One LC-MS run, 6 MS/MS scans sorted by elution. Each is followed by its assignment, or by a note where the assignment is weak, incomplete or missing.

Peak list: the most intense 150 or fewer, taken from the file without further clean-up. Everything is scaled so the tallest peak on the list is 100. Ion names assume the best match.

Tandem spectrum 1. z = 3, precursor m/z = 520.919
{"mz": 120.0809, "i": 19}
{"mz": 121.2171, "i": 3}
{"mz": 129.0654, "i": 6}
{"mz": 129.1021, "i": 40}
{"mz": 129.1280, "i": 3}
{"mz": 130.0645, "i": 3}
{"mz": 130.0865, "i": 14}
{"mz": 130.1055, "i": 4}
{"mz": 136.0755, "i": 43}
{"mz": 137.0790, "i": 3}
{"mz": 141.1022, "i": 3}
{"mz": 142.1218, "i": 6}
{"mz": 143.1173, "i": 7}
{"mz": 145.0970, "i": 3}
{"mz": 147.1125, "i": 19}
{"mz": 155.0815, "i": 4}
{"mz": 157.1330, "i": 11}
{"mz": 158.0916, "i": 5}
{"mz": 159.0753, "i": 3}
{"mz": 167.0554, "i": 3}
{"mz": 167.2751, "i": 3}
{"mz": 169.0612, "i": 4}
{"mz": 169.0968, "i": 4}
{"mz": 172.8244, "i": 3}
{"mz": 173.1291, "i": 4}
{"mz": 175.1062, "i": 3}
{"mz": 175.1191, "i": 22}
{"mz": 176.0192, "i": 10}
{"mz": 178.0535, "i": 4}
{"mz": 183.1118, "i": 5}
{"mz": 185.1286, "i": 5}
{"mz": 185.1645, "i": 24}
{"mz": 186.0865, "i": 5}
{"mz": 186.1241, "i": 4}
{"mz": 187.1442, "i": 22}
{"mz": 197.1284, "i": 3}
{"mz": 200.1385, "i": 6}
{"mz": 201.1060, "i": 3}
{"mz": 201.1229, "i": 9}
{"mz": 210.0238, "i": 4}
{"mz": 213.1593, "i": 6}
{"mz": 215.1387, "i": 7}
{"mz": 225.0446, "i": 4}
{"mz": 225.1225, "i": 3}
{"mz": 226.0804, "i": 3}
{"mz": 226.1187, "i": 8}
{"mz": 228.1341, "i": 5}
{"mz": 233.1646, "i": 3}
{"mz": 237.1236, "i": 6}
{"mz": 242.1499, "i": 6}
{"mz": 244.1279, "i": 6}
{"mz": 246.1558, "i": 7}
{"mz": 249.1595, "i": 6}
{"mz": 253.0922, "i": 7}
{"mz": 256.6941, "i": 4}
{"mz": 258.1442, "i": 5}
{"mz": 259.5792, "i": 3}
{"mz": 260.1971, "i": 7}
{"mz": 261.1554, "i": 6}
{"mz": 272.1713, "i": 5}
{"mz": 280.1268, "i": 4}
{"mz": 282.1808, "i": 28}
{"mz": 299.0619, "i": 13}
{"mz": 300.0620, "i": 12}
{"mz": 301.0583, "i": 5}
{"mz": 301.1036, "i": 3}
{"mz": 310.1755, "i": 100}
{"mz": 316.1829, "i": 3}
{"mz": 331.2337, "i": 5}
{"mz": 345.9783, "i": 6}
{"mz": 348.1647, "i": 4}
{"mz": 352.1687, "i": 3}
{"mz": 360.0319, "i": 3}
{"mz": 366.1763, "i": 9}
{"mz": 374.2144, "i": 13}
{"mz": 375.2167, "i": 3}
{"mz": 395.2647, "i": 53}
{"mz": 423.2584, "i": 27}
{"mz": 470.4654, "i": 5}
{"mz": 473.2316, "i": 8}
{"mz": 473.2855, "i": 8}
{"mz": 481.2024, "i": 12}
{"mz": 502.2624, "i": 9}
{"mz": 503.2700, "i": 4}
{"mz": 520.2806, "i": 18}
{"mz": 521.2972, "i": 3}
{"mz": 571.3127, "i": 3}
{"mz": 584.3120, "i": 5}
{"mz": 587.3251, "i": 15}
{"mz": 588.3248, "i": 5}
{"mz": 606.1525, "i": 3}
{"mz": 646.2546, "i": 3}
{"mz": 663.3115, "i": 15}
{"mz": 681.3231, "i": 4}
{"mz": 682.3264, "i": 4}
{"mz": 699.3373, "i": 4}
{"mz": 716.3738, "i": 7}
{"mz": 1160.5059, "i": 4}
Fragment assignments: 175.1191 (y1) | 246.1558 (y2) | 374.2144 (y3) | 473.2855 (y4) | 587.3251 (y5) | 716.3738 (y6) | 366.1763 (b3) | 481.2024 (b4) | 681.3231 (b6) | 158.0916 (y1-NH3) | 699.3373 (y6-NH3) | 348.1647 (b3-H2O) | 663.3115 (b6-H2O) | 201.1229 (a2) | 136.0755 (immonium Y) | 137.0790 (immonium Y 13C) | 375.2167 (y3 13C) | 588.3248 (y5 13C) | 682.3264 (b6 13C)
Interpretation: DIHDVTYENVQAR as its M+1 isotope [confident]
Monoisotopic mass: 1558.7376 Da
Share of listed intensity explained: 22%
Measured neutral mass: 1559.735 Da (M+1 peak)

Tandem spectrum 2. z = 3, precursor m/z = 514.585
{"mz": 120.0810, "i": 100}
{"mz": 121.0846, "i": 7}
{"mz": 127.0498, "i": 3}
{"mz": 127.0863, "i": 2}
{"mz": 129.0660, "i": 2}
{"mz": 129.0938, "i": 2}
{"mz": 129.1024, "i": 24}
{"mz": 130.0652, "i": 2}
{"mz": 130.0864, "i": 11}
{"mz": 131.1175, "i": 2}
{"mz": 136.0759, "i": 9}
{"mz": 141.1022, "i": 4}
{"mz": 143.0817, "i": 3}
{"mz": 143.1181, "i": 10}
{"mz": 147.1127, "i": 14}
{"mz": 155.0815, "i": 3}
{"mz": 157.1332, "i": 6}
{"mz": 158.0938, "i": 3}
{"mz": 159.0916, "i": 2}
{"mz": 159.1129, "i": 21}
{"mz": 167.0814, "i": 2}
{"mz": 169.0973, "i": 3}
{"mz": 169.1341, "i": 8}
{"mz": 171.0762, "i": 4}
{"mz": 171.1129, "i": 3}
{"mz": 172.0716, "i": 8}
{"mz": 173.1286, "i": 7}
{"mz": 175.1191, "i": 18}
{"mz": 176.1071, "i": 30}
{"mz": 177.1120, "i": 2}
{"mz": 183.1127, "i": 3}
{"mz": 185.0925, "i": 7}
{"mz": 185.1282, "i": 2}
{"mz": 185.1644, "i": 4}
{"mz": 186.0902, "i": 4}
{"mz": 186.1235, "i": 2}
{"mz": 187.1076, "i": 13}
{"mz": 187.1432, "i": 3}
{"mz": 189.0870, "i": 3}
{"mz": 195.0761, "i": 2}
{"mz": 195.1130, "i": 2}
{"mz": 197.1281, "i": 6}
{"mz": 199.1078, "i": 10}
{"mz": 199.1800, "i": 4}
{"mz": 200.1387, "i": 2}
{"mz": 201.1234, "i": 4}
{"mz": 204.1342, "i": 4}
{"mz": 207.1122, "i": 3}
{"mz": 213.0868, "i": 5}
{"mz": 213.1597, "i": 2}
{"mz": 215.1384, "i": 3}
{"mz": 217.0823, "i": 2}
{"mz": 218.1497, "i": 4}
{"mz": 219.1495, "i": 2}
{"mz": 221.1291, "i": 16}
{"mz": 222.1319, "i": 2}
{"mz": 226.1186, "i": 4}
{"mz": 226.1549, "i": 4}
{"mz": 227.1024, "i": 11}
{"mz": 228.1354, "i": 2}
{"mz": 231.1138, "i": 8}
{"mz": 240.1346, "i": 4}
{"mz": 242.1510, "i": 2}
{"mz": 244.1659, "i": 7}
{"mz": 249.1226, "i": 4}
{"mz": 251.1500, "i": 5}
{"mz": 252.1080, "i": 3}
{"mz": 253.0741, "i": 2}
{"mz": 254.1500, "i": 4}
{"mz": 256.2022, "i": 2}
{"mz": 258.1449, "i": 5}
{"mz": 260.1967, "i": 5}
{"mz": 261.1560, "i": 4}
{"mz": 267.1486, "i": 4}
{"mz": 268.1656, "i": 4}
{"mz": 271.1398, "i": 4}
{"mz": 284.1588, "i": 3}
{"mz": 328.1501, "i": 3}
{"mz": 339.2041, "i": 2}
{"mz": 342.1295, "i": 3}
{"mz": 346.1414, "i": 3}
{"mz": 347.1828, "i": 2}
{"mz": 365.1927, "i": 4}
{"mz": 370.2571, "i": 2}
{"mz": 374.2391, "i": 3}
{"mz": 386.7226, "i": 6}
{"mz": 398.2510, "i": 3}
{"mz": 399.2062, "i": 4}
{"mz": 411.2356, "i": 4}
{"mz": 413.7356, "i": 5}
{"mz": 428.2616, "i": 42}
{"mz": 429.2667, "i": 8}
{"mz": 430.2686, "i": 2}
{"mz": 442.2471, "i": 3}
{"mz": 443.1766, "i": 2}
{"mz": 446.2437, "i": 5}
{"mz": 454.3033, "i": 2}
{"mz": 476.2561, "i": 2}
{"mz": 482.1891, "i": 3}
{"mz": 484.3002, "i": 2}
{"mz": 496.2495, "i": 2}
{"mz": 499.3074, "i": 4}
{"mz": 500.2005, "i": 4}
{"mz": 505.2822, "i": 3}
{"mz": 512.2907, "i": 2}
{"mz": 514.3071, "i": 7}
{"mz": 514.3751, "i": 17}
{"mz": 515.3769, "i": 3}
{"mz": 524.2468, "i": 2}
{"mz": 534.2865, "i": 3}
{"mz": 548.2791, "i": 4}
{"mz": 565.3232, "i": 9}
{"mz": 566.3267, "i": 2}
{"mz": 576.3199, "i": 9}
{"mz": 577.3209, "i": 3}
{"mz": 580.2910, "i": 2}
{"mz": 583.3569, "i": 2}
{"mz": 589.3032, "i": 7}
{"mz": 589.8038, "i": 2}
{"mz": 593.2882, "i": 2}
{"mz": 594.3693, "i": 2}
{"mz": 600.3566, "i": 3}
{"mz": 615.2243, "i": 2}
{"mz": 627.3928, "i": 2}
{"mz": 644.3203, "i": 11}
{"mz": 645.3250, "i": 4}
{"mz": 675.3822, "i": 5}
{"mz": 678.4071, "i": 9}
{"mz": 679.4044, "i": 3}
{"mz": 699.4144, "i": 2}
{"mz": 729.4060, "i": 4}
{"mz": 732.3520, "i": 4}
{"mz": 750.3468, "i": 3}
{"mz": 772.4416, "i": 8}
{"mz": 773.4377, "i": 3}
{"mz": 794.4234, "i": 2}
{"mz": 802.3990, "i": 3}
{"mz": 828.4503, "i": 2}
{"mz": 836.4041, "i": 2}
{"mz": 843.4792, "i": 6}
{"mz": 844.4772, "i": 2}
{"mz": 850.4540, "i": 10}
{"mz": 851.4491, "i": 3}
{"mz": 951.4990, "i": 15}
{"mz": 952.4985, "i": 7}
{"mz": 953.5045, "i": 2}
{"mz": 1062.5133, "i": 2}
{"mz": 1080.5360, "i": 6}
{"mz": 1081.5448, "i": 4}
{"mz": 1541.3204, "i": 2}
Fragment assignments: 175.1191 (y1) | 428.2616 (y4) | 565.3232 (y5) | 678.4071 (y6) | 850.4540 (y8) | 951.4990 (y9) | 476.2561 (y9++) | 1080.5360 (y10) | 589.3032 (y11++) | 249.1226 (b2) | 158.0938 (y1-NH3) | 411.2356 (y4-NH3) | 580.2910 (y11-H2O++) | 231.1138 (b2-H2O) | 346.1414 (b3-H2O) | 221.1291 (a2) | 254.1500 (int. PGV) | 328.1501 (int. PET) | 342.1295 (int. DPE) | 443.1766 (int. TDPE) | 500.2005 (int. PETGD) | 120.0810 (immonium F) | 121.0846 (immonium F 13C) | 222.1319 (a2 13C) | 429.2667 (y4 13C) | 430.2686 (y4 13C2) | 566.3267 (y5 13C) | 589.8038 (y11++ 13C) | 679.4044 (y6 13C) | 952.4985 (y9 13C) | 953.5045 (y9 13C2) | 1081.5448 (y10 13C)
Interpretation: FTDPETGDLHPGVR as its M+1 isotope [confident]
Monoisotopic mass: 1539.7318 Da
Share of listed intensity explained: 37%
Measured neutral mass: 1540.733 Da (M+1 peak)

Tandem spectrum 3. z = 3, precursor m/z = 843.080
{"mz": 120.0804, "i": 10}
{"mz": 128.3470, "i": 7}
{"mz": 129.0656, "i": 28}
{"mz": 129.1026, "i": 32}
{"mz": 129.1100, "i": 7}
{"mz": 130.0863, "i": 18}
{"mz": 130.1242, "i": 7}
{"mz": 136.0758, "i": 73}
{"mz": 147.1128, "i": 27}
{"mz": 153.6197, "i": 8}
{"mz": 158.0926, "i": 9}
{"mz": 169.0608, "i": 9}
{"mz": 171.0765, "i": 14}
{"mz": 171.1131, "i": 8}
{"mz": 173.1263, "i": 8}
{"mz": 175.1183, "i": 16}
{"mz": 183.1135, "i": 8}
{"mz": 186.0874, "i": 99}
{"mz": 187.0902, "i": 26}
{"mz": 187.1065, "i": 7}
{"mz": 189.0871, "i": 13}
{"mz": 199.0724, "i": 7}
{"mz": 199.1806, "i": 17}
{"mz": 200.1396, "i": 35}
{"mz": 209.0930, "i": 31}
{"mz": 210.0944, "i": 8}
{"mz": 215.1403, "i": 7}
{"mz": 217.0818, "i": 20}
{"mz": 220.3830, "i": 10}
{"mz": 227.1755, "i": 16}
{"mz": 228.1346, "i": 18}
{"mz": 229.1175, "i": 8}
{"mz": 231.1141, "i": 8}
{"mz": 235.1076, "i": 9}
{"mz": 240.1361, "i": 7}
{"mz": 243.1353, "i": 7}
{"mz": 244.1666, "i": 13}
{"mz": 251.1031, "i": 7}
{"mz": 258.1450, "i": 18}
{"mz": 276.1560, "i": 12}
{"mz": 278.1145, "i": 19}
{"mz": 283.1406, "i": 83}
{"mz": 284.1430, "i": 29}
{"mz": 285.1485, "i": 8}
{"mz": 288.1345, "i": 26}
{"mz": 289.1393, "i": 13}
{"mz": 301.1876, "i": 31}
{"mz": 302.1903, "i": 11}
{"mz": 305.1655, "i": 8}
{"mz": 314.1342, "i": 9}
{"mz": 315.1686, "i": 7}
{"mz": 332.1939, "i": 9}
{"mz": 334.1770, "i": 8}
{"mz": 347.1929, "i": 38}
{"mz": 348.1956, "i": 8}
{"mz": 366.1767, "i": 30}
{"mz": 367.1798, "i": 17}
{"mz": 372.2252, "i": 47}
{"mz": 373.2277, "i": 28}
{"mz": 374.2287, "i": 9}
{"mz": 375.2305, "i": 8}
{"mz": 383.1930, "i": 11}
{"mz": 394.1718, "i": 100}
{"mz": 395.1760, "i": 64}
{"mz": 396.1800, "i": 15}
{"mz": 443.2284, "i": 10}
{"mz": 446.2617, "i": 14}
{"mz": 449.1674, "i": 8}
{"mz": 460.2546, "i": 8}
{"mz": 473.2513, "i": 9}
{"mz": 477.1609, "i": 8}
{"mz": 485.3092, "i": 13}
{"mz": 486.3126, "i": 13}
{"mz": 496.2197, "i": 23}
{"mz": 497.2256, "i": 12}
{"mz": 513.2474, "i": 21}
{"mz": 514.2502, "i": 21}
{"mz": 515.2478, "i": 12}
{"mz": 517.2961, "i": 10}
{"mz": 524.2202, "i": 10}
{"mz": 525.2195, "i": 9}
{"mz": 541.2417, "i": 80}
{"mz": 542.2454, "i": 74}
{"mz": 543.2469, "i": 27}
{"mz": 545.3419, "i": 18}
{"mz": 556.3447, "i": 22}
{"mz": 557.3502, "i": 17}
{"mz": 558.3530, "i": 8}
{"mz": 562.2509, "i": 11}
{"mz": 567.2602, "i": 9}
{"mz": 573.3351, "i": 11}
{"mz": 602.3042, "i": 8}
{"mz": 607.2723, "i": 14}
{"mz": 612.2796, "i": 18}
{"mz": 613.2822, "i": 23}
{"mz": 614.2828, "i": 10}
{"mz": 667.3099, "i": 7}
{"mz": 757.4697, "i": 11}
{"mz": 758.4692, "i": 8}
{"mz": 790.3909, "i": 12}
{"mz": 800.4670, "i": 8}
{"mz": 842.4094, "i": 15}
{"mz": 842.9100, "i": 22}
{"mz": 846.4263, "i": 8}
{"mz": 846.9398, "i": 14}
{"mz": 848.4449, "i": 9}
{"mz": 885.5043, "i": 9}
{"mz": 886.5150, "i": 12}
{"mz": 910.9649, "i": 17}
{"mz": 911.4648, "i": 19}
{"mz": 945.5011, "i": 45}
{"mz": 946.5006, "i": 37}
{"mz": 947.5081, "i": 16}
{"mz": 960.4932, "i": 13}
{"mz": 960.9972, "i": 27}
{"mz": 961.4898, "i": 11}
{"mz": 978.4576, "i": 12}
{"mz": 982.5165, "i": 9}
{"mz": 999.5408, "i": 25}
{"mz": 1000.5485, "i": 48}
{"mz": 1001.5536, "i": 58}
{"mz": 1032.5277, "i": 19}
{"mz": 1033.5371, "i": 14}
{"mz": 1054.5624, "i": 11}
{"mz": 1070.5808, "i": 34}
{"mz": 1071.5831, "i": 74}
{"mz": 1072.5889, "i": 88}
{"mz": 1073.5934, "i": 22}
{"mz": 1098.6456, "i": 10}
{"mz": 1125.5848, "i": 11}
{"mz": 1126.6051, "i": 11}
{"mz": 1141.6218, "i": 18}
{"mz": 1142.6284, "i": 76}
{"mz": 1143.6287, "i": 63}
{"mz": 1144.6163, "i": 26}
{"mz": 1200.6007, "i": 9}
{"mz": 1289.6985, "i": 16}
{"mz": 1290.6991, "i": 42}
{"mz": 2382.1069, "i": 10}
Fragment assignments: 147.1128 (y1) | 276.1560 (y2) | 347.1929 (y3) | 446.2617 (y4) | 517.2961 (y5) | 960.4932 (y9) | 790.3909 (y15++) | 846.9398 (y16++) | 217.0818 (b2) | 607.2723 (b5) | 129.1026 (y1-H2O) | 130.0863 (y1-NH3) | 258.1450 (y2-H2O) | 199.0724 (b2-H2O) | 477.1609 (b4-NH3) | 189.0871 (a2) | 136.0758 (immonium Y) | 348.1956 (y3 13C) | 961.4898 (y9 13C)
Interpretation: TDYNLVELGGAN(deam)RYETNVAVAEK [likely]; TDYNLVELGGANRYETN(deam)VAVAEK [unlikely]
Measured neutral mass: 2526.218 Da

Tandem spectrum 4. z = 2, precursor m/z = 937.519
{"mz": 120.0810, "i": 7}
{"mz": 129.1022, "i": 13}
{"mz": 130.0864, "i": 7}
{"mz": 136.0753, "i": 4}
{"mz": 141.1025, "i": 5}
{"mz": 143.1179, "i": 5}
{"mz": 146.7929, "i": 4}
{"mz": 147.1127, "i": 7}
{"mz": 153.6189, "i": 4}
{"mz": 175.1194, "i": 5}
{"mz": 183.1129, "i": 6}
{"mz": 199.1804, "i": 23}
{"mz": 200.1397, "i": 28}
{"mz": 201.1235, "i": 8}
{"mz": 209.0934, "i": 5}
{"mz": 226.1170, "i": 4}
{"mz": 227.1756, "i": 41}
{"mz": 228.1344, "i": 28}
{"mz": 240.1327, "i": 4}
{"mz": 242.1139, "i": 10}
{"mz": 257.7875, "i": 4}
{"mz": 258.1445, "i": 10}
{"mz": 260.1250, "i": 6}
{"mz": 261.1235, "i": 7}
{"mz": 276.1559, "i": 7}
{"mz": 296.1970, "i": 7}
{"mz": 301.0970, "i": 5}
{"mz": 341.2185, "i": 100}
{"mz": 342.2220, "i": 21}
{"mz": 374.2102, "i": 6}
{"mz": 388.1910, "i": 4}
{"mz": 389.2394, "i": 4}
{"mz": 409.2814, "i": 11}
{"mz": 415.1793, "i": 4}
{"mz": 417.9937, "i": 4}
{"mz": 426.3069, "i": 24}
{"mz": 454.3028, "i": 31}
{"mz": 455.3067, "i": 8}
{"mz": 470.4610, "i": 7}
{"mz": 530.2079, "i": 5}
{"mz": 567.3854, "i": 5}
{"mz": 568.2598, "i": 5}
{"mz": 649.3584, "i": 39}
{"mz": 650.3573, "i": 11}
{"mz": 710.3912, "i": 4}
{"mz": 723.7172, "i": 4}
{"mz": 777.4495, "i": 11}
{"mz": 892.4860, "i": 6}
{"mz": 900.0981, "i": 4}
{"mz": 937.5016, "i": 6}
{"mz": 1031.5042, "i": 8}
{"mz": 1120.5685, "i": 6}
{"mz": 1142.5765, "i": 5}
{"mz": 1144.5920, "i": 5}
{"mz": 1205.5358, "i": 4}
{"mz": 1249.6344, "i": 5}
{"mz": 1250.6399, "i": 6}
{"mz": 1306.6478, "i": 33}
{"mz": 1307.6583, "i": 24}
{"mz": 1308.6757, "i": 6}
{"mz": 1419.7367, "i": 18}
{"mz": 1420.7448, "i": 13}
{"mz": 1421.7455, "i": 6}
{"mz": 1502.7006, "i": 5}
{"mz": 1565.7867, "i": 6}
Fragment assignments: 147.1127 (y1) | 276.1559 (y2) | 389.2394 (y3) | 649.3584 (y5) | 777.4495 (y6) | 892.4860 (y7) | 1249.6344 (y10) | 1306.6478 (y11) | 1419.7367 (y12) | 227.1756 (b2) | 341.2185 (b3) | 454.3028 (b4) | 567.3854 (b5) | 129.1022 (y1-H2O) | 130.0864 (y1-NH3) | 258.1445 (y2-H2O) | 199.1804 (a2) | 426.3069 (a4) | 200.1397 (int. LN-CO) | 228.1344 (int. LN) | 261.1235 (int. PY) | 374.2102 (int. PYI) | 415.1793 (int. IGED) | 136.0753 (immonium Y) | 342.2220 (b3 13C) | 455.3067 (b4 13C) | 650.3573 (y5 13C) | 1250.6399 (y10 13C) | 1307.6583 (y11 13C) | 1420.7448 (y12 13C) | 1421.7455 (y12 13C2)
Interpretation: ILNIIGEDIDKPYIEK as its M+1 isotope [confident]
Monoisotopic mass: 1872.0244 Da
Share of listed intensity explained: 75%
Measured neutral mass: 1873.023 Da (M+1 peak)

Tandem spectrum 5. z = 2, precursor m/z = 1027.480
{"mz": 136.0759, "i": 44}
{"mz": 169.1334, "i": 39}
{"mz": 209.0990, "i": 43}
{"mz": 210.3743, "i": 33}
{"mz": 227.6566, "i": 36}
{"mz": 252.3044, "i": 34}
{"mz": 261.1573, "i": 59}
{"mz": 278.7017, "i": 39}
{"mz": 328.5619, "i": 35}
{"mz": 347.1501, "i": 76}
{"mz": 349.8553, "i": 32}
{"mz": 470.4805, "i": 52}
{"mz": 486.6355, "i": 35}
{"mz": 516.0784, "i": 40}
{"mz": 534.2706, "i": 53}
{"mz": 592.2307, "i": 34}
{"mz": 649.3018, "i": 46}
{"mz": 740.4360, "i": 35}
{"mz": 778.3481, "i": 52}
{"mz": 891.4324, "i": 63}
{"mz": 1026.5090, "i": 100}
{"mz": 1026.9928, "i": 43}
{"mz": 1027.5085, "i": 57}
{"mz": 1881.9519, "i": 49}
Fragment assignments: 261.1573 (y2) | 534.2706 (y4) | 649.3018 (y5) | 778.3481 (y6) | 891.4324 (y7) | 1026.9928 (precursor++) | 136.0759 (immonium Y)
Interpretation: YGLSQEEQQVLEDC(cam)INK as its M+1 isotope [probable]
Monoisotopic mass: 2051.9470 Da
Share of listed intensity explained: 32%
Measured neutral mass: 2052.945 Da (M+1 peak)

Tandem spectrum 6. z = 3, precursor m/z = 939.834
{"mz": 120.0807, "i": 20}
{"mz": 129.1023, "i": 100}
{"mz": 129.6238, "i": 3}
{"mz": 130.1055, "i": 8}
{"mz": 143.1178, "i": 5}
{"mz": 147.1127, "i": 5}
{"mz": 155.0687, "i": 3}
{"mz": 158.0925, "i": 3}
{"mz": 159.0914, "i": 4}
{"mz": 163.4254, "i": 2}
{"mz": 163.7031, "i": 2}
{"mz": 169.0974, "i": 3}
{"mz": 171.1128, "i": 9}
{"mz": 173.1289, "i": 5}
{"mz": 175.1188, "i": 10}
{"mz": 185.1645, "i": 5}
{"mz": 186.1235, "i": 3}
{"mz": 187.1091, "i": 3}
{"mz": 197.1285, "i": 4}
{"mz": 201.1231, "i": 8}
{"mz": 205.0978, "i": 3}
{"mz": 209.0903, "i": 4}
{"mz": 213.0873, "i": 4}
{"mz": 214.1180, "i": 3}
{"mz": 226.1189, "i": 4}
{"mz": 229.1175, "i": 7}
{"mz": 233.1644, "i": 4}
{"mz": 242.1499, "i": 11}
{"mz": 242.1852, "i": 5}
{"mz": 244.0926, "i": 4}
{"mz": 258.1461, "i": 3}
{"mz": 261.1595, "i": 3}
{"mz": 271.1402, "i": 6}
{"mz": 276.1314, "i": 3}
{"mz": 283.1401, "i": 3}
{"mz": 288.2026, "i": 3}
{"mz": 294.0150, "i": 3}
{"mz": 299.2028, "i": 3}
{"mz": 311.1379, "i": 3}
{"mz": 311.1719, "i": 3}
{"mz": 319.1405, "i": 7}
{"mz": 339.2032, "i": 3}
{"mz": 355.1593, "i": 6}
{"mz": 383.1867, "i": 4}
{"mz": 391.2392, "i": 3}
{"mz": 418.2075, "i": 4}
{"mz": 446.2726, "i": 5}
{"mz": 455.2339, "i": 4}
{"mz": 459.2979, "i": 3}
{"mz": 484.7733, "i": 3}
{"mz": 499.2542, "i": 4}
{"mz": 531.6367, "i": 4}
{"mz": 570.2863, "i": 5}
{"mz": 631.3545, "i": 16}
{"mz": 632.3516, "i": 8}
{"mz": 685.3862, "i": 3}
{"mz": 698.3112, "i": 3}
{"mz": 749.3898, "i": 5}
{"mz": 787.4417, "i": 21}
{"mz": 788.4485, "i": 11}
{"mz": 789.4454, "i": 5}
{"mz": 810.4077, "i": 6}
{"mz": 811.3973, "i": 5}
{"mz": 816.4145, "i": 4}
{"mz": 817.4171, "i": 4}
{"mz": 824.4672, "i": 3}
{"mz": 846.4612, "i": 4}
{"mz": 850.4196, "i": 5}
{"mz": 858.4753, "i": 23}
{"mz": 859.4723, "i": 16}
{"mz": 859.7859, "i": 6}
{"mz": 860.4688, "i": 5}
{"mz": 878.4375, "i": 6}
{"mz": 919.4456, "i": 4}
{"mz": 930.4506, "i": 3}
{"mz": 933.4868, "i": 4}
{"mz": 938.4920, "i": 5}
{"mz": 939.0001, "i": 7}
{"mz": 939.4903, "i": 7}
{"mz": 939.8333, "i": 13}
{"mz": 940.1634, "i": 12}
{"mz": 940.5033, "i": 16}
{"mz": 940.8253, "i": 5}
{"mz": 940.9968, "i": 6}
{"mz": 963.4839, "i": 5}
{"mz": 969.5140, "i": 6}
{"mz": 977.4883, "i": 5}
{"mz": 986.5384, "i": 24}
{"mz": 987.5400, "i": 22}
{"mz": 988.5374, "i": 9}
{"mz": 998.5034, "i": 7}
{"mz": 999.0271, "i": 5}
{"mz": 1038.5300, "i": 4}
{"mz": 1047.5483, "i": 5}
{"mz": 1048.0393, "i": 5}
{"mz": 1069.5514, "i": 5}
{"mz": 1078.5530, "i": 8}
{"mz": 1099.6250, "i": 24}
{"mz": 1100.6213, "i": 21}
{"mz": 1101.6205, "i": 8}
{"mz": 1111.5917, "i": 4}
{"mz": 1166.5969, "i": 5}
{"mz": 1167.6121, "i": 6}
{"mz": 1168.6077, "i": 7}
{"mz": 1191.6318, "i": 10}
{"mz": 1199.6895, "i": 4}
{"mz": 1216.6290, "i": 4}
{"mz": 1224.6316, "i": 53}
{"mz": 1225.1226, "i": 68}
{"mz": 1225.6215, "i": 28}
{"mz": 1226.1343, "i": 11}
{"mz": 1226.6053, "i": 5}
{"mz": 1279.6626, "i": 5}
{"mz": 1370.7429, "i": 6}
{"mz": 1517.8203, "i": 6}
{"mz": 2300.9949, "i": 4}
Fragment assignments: 175.1188 (y1) | 446.2726 (y4) | 631.3545 (y6) | 787.4417 (y8) | 858.4753 (y9) | 986.5384 (y10) | 1099.6250 (y11) | 685.3862 (y14++) | 1047.5483 (y20++) | 1111.5917 (y21++) | 1224.6316 (y23++) | 242.1499 (b3) | 810.4077 (b15++) | 158.0925 (y1-NH3) | 969.5140 (y10-NH3) | 484.7733 (y10-H2O++) | 1279.6626 (y24-H2O++) | 939.8333 (precursor+++) | 214.1180 (int. GVG) | 271.1402 (int. GNV) | 319.1405 (int. FGN) | 355.1593 (int. PEQ) | 418.2075 (int. FGNV) | 120.0807 (immonium F) | 788.4485 (y8 13C) | 789.4454 (y8 13C2) | 859.4723 (y9 13C) | 860.4688 (y9 13C2) | 940.1634 (precursor+++ 13C) | 940.5033 (precursor+++ 13C2) | 987.5400 (y10 13C) | 988.5374 (y10 13C2) | 1100.6213 (y11 13C) | 1101.6205 (y11 13C2) | 1225.1226 (y23++ 13C) | 1225.6215 (y23++ 13C2)
Interpretation: AGIKPEQVDEVIFGNVIQAGVGQSLAR, carrying a sodium ion in place of a proton (+21.982 Da) at an undetermined site [probable]
Measured neutral mass: 2816.480 Da

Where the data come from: Sample details: organism: Clostridium kluyveri-dominated enrichment culture; material: cell pellet; medium: mineral medium. Peptides were generated by digestion with trypsin. Fragmentation by HCD; spectra measured on Q Exactive.